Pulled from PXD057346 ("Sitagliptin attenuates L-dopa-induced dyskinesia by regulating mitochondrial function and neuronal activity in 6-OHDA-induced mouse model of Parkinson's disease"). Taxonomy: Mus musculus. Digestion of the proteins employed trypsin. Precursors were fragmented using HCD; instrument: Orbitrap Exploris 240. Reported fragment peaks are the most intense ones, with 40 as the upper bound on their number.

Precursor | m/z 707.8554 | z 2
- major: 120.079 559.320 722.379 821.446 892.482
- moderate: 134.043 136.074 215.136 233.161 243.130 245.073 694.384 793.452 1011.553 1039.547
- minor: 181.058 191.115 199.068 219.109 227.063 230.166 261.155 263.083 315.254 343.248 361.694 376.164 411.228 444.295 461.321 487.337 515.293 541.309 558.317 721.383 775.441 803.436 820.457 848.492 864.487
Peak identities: y1+ (134.043), y2+ (263.083), y3+ (376.164), b1+ (343.248), b2+ (444.295), b3+ (559.320), b4+ (722.379), b5+ (821.446), b6+ (892.482), b7+ (1039.547), y2-H2O+ (245.073), b3-H2O+ (541.309), b5-H2O+ (803.436), a1+ (315.254), a4+ (694.384), a5+ (793.452), a6+ (864.487), a7+ (1011.553), int. AF-CO (191.115), int. LE-CO (215.136), int. AF (219.109), int. FL-CO (233.161), int. LE (243.130), int. FL (261.155), imm. F (120.079), imm. Y (136.074), cleaved tag (230.166)
ID: [TMT6plex]-LTDYVAFLEN[Deamidated]
Probability correct: 0.90
Modified residues: a TMT 6/10/11-plex tag on the N-terminus and deamidation on N10
Calculated monoisotopic mass: 1413.7231 Da
Bonds covered: 9 of 9
From protein: COP9 signalosome complex subunit 8 (Cops8, Q8VBV7)
Protein positions: 200-209
Taxon: Mus musculus
Observed mass: 1413.696 Da